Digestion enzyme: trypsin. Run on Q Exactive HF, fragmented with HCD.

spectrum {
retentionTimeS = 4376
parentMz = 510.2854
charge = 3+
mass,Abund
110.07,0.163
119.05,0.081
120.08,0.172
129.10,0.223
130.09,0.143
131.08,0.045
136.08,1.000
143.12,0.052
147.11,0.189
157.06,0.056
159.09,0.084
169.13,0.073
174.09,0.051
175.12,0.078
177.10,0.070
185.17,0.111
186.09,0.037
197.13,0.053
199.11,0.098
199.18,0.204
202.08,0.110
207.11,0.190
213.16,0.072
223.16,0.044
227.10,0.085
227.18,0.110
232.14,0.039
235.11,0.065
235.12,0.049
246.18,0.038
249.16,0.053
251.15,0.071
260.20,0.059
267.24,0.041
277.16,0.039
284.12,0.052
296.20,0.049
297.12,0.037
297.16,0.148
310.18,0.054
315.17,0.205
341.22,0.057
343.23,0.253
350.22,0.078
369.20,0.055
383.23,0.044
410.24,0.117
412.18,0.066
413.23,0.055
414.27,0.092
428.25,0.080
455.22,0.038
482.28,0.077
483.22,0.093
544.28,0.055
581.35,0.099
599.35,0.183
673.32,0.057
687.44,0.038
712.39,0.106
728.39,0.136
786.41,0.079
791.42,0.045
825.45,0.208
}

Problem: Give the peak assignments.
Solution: 147.11 is y1 +K; 246.18 is y2 +V; 343.23 is y3 +P; 414.27 is y4 +A; 599.35 is y6 +GQ; 728.39 is y7 +E; 825.45 is y8 +P; 413.23 is y8^2; 227.18 is b2 +LI; 341.22 is b3 +N; 428.25 is b4 +S; 129.10 is y1-H2O; 130.09 is y1-NH3; 410.24 is b4-H2O; 199.18 is a2; 169.13 is internal-PV-CO; 186.09 is internal-GQ; 197.13 is internal-PV; 199.11 is internal-PE-CO; 227.10 is internal-PE; 249.16 is internal-LY-CO; 277.16 is internal-LY; 284.12 is internal-PEG; 297.16 is internal-QAP; 315.17 is internal-INS; 412.18 is internal-PEGQ; 483.22 is internal-PEGQA; 136.08 is imm Y

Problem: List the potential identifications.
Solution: LINSLYPEGQAPVK
Match confidence: 0.99
Further peaks fit a co-eluting peptide: NSAEETWMVIHGR/3 at m/z 510.58, with 175.12 is y1; 202.08 is b2; 232.14 is y2; 369.20 is y3; 482.28 is y4; 581.35 is y5; 712.39 is y6